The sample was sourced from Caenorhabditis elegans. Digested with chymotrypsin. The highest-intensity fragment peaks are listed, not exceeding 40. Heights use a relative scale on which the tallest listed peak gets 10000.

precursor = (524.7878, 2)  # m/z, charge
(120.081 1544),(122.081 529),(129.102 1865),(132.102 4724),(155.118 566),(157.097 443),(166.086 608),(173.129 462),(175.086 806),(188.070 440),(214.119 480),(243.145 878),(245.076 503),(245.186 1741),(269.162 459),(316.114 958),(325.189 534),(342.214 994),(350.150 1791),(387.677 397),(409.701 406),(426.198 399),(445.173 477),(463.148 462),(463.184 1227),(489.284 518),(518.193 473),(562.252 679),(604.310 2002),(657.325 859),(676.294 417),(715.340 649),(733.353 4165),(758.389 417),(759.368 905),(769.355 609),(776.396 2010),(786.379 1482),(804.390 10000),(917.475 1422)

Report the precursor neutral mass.
It is 1047.561 Da, since (m/z − 1.00728) × 2 gives that value.

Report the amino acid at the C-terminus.
The residue is leucine or isoleucine (L/I).

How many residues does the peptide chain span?
Residues: 9.

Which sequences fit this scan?
KNVFDEAIL
Conf.: high
Not ruled out: none found

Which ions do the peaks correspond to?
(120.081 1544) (imm. F),(122.081 529) (?),(129.102 1865) (?),(132.102 4724) (y1),(155.118 566) (?),(157.097 443) (?),(166.086 608) (?),(173.129 462) (?),(175.086 806) (?),(188.070 440) (?),(214.119 480) (int NV),(243.145 878) (b2),(245.076 503) (int DE),(245.186 1741) (y2),(269.162 459) (?),(316.114 958) (int DEA),(325.189 534) (b3-NH3),(342.214 994) (b3),(350.150 1791) (?),(387.677 397) (?),(409.701 406) (?),(426.198 399) (?),(445.173 477) (?),(463.148 462) (?),(463.184 1227) (int FDEA),(489.284 518) (b4),(518.193 473) (?),(562.252 679) (?),(604.310 2002) (b5),(657.325 859) (?),(676.294 417) (?),(715.340 649) (b6-H2O),(733.353 4165) (b6),(758.389 417) (?),(759.368 905) (?),(769.355 609) (?),(776.396 2010) (a7),(786.379 1482) (b7-H2O),(804.390 10000) (b7),(917.475 1422) (b8)

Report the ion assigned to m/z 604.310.
At m/z 604.310 the ion is b5, which denotes the first 5 residues (KNVFD), charge 1+.